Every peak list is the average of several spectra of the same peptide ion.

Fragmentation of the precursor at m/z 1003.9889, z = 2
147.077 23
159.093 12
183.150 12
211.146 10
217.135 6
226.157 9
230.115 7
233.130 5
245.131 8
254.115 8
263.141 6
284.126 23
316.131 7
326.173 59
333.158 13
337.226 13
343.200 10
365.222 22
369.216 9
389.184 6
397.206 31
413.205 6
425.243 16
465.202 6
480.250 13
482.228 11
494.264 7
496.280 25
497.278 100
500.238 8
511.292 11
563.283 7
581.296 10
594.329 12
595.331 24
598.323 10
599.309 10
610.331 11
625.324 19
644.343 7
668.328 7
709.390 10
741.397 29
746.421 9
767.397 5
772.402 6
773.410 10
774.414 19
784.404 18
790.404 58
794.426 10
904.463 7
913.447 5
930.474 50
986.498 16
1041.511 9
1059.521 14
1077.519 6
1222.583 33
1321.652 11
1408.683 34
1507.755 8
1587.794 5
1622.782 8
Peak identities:
326.17 → int(PLD)
930.47 → y8+
1408.68 → y12+
1222.58 → y10+
147.08 → y1+
425.24 → int(PLDV)
1059.52 → y9+
333.16 → y2+
159.09 → imm. W
511.29 → int(PKGEV)
482.23 → b5-H2O+
1321.65 → y11+
599.31 → b6+
598.32 → int(PKGEVS)
581.30 → b6-H2O+
1041.51 → y9-H2O+
500.24 → b5+
1507.76 → y13+
1622.78 → y14+
254.12 → b3-H2O+
668.33 → b7-H2O+
316.13 → y2-NH3+
1077.52 → b10+
413.21 → int(SPLD)
767.40 → b8-H2O+
913.45 → y8-NH3+
1587.79 → b15+
Match: SSPLDVSVYEPKGEVSWQ 99%
Mods: none
Chemical formula: C90H135N21O31
Share of listed intensity explained: 40%
Bond coverage: 10 of 17
Protein match: Protein UshA (ushA, P07024)
Position in protein: 533-550

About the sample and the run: The analysed material came from Escherichia coli. Method used for fragmentation: HCD.